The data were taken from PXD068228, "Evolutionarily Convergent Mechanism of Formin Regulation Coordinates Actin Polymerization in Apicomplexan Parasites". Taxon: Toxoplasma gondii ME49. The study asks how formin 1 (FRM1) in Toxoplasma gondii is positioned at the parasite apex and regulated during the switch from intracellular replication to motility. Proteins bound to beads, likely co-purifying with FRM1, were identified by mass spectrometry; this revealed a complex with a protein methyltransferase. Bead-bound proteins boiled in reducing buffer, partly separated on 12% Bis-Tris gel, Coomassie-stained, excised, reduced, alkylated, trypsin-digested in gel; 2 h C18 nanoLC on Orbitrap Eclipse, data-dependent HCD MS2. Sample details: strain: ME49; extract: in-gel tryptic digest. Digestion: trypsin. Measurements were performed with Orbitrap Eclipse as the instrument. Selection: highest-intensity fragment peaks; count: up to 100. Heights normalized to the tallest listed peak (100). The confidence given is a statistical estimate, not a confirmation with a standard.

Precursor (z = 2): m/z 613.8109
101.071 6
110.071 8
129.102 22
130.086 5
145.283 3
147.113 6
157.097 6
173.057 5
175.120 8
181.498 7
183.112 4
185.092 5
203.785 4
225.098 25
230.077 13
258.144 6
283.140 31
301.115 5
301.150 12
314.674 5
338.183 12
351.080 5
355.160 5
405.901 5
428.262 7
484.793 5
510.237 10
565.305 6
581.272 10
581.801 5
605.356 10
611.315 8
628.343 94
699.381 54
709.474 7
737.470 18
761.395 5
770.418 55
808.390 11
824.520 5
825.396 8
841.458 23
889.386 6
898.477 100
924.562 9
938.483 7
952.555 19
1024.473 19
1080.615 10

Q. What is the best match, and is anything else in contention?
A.
1) GDGVGAAAPPATSR, very strong, 99%

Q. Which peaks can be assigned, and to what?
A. 129.102 int GV-CO | 157.097 int GV | 173.057 b2+ | 175.120 y1+ | 230.077 b3+ | 510.237 b7-H2O+ | 581.272 b8-H2O+ | 611.315 y6-NH3+ | 628.343 y6+ | 699.381 y7+ | 770.418 y8+ | 841.458 y9+ | 898.477 y10+

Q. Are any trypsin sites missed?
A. No missed sites.

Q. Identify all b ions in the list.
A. b2 and b3.

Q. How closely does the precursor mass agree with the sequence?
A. Computed m/z 613.8098, giving +1.7 ppm error.

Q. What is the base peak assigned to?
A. Ion y10+ is the peak at m/z 898.477: the last 10 residues (GAAAPPATSR), charge 1+.